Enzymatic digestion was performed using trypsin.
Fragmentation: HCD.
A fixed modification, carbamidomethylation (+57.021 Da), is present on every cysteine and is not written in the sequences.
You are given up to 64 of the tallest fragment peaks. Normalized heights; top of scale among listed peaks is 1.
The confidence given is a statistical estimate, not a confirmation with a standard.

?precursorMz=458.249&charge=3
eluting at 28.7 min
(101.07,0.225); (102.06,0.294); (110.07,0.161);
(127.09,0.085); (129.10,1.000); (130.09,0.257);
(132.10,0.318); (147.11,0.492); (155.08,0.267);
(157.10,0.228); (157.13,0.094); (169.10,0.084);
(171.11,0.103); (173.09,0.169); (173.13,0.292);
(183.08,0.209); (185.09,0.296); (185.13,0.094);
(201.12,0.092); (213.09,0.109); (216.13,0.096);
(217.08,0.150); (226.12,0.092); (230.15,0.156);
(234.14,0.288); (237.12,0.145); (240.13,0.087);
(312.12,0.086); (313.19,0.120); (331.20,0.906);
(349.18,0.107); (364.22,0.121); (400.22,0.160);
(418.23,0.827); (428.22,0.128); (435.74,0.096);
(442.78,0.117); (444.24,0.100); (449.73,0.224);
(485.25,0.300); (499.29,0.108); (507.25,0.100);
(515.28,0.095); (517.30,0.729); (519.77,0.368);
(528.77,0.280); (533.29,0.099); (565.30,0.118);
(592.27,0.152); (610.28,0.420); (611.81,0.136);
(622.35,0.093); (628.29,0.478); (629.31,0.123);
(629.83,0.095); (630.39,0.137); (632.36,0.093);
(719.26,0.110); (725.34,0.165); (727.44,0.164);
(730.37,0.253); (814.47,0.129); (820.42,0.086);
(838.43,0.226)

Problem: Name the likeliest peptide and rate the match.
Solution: EAETKSPLVSPSK (prob. 0.99)

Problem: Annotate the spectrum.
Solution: a1 = 102.06, y1-H2O = 129.10, y1-NH3 = 130.09, y1 = 147.11, y3-H2O²⁺ = 157.10, a2 = 173.09, b2-H2O = 183.08, SP internal = 185.09, y2-H2O = 216.13, TK internal = 230.15, y2 = 234.14, b3-H2O = 312.12, y3-H2O = 313.19, y3 = 331.20, y7²⁺ = 364.22, y4-H2O = 400.22, y4 = 418.23, y5-H2O = 499.29, y5 = 517.30, y12²⁺ = 622.35, b6-H2O = 628.29, b7-H2O = 725.34, y8 = 814.47, b8-H2O = 838.43

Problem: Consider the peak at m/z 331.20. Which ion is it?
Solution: The ion y3 gives the peak at m/z 331.20; it corresponds to the last 3 residues (PSK), charge 1+.

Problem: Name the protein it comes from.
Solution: Beta-adducin (ADD2, P35612), residues 608 to 620.

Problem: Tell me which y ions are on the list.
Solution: y1, y2, y3, y4, y5, y7, y8 and y12.

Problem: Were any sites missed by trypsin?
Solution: 1 (after K5).